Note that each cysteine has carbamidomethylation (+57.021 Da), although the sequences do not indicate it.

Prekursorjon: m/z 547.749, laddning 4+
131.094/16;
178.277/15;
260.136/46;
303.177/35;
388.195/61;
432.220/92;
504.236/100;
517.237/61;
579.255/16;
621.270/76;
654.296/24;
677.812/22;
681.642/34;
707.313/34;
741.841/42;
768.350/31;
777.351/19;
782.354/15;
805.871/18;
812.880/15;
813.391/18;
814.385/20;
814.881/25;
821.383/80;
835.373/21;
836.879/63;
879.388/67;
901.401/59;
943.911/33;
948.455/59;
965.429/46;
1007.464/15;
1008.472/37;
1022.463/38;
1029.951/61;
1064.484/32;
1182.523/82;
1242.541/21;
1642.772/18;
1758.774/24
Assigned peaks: 131.094: z1, 260.136: z2, 303.177: c2, 388.195: z3, 432.220: c3, 504.236: z8 2+, 517.237: z4, 579.255: c4, 621.270: z10 2+, 654.296: z5, 677.812: z11 2+, 681.642: z16 3+, 707.313: c5, 741.841: z12 2+, 768.350: c12 2+, 782.354: z6, 805.871: z13 2+, 835.373: c6, 836.879: c13 2+, 879.388: z14 2+, 901.401: c14 2+, 943.911: z15 2+, 948.455: c7, 965.429: c15 2+, 1007.464: z8, 1008.472: z8+H, 1029.951: c16 2+, 1182.523: c9, 1242.541: z10+H, 1758.774: z14+H
Suggested sequence: EREM(ox)QQLM(ox)SQPQHEQEK
Reliability: 0.99
Modifications: oxidation on M4 and oxidation on M8 | Elemental formula: C87H142N28O34S2 | Calculated monoisotopic mass: 2186.9685 Da | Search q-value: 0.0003 | From protein: TNFAIP3-interacting protein 2 (Tnip2, Q99JG7) | Location: 106-122

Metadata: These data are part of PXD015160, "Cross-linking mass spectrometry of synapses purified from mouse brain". Material from Mus musculus was analysed. Sample conditions: material: hippocampal synaptosomes; treatment: DSSO cross-linking. Proteolysis: trypsin. Instrument used: LTQ Orbitrap. Fragmentation used: ETD.